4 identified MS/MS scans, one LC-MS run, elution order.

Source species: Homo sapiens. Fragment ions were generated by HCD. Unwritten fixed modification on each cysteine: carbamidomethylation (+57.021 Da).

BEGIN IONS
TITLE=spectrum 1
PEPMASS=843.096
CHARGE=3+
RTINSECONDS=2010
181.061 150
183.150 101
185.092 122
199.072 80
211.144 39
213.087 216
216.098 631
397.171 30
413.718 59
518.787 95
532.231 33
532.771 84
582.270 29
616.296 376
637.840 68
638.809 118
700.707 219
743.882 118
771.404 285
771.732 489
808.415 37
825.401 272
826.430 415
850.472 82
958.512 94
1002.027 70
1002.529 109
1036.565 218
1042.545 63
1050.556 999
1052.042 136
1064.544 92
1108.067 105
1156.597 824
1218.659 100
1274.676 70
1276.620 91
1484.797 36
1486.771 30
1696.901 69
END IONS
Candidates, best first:
- SQPDPSSEERPPALPLPLPGGEEK	highly likely, 90%
Mods: none
Interpreted peaks:
183.150: int(LP-CO)
185.092: int(PS)
199.072: b2-NH3
211.144: int(LP)
213.087: int(PD)
216.098: b2
397.171: int(PDPS)
413.718: y8++
518.787: y10++
616.296: y6
808.415: y8-H2O
826.430: y8
850.472: y16++
958.512: y18++
1002.027: y19++
1002.529: y19++ isotope
1036.565: y10
1050.556: y20++
1108.067: y21++
1156.597: y22++

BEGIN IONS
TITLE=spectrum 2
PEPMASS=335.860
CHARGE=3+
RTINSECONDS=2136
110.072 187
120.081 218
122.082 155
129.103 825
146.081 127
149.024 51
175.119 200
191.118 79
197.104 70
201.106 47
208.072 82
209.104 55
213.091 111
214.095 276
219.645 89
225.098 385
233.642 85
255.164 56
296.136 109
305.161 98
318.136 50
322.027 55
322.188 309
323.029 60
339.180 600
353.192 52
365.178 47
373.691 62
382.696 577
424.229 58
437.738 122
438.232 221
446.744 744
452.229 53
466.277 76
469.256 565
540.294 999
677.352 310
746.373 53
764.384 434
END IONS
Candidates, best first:
- IKSHAFFR	almost certain, 99%
Mods: none
Interpreted peaks:
110.072: imm H
120.081: imm F
175.119: y1
197.104: int(SH-CO)
209.104: int(HA)
225.098: int(SH)
233.642: b4++
296.136: int(SHA)
305.161: y2-NH3
322.188: y2
339.180: y5++
353.192: int(KSH)
373.691: y6-H2O++
382.696: y6++
424.229: int(KSHA)
437.738: y7-H2O++
438.232: y7-NH3++
446.744: y7++
452.229: y3-NH3
466.277: b4
469.256: y3
540.294: y4
677.352: y5
746.373: y6-H2O
764.384: y6

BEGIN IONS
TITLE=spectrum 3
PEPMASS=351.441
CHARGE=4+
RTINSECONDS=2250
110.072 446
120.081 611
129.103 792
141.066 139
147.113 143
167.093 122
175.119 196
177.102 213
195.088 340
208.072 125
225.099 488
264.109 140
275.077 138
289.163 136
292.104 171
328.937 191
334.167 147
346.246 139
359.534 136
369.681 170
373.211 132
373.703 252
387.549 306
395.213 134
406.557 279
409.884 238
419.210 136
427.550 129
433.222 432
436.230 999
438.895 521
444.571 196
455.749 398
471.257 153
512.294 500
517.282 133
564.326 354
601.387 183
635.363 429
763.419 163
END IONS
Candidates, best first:
- ANGHLFQAKRFN	almost certain, 99%
Mods: none
Interpreted peaks:
110.072: imm H
120.081: imm F
167.093: int(GH-CO)
195.088: int(GH)
225.099: b3-H2O
373.703: y6-NH3++
387.549: y9+++
406.557: y10+++
436.230: y3
444.571: y11+++
455.749: y7++
512.294: y8++
564.326: y4
635.363: y5
763.419: y6

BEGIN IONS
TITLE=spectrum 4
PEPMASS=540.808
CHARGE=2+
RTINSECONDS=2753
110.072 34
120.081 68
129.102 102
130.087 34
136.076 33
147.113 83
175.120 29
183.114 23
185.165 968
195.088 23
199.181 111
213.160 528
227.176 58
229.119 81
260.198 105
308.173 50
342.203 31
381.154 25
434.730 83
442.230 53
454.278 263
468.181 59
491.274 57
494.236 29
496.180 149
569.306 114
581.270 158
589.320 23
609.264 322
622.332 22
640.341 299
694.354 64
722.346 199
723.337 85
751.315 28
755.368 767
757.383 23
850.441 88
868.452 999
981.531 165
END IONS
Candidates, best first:
- VLLDADGHIK	almost certain, 99%
Mods: none
Interpreted peaks:
110.072: imm H
129.102: y1-H2O
130.087: y1-NH3
147.113: y1
185.165: a2
195.088: int(GH)
199.181: int(LL-CO)
213.160: b2
227.176: int(LL)
229.119: int(LD)
260.198: y2
308.173: int(GHI)
342.203: int(LLD)
381.154: int(ADGH)
434.730: y8++
454.278: y4
491.274: y9++
569.306: y5
622.332: y6-H2O
640.341: y6
755.368: y7
850.441: y8-H2O
868.452: y8
981.531: y9